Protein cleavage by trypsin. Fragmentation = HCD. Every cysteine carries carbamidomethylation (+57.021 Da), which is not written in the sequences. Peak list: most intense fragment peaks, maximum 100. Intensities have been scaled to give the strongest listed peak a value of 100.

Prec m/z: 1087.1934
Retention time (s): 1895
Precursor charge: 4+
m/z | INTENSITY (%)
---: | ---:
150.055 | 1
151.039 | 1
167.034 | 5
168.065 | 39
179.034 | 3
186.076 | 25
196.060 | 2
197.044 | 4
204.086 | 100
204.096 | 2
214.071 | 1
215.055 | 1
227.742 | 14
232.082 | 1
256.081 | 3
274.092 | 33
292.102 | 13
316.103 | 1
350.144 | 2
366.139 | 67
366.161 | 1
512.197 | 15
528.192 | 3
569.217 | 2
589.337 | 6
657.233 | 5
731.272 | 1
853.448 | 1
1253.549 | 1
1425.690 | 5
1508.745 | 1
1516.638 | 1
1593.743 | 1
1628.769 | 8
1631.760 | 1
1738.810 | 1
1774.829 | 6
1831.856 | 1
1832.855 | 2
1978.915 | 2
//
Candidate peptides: no reliable match